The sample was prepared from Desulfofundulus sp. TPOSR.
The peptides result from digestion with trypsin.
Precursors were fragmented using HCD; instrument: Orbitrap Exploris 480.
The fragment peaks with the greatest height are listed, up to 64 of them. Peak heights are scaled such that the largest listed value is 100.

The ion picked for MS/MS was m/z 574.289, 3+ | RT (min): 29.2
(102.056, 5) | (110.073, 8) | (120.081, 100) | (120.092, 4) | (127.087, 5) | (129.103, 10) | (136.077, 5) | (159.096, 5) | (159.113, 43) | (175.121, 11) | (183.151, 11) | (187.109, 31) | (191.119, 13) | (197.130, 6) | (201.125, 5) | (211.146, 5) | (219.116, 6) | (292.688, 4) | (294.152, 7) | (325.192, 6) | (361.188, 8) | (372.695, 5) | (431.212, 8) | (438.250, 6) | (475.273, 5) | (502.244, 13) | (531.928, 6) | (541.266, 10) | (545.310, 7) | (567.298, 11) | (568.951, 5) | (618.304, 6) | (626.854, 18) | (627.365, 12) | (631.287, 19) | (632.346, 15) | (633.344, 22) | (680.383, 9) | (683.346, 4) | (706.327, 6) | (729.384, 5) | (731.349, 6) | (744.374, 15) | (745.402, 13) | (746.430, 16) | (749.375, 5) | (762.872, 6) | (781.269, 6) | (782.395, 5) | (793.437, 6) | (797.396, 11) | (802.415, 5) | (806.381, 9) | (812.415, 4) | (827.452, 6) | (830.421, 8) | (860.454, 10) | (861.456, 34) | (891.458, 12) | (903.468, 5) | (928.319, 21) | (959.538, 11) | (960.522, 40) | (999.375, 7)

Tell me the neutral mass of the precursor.
1719.845 Da. Working: subtract the proton mass 1.00728 from the m/z, then multiply by 3.

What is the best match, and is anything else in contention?
1) VPLNSDGFFLEAHM[Oxidation]K (secure, 99%)

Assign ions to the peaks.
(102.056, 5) Imm-E | (110.073, 8) Imm-H | (120.081, 100) Imm-F | (120.092, 4) ? | (127.087, 5) ? | (129.103, 10) y1-H2O | (136.077, 5) ? | (159.096, 5) ? | (159.113, 43) ? | (175.121, 11) ? | (183.151, 11) ? | (187.109, 31) ? | (191.119, 13) ? | (197.130, 6) b2 | (201.125, 5) ? | (211.146, 5) ? | (219.116, 6) ? | (292.688, 4) ? | (294.152, 7) y2 | (325.192, 6) int PLN | (361.188, 8) ? | (372.695, 5) y6^2 | (431.212, 8) y3 | (438.250, 6) y4-CH4SO | (475.273, 5) ? | (502.244, 13) y4 | (531.928, 6) ? | (541.266, 10) y14^3 | (545.310, 7) ? | (567.298, 11) y5-CH4SO | (568.951, 5) ? | (618.304, 6) ? | (626.854, 18) ? | (627.365, 12) ? | (631.287, 19) y5 | (632.346, 15) ? | (633.344, 22) ? | (680.383, 9) y6-CH4SO | (683.346, 4) b7 | (706.327, 6) y12^2 | (729.384, 5) ? | (731.349, 6) ? | (744.374, 15) y6 | (745.402, 13) ? | (746.430, 16) ? | (749.375, 5) ? | (762.872, 6) y13^2 | (781.269, 6) ? | (782.395, 5) ? | (793.437, 6) ? | (797.396, 11) ? | (802.415, 5) a8 | (806.381, 9) ? | (812.415, 4) b8-H2O | (827.452, 6) y7-CH4SO | (830.421, 8) b8 | (860.454, 10) ? | (861.456, 34) ? | (891.458, 12) y7 | (903.468, 5) ? | (928.319, 21) ? | (959.538, 11) ? | (960.522, 40) ? | (999.375, 7) ?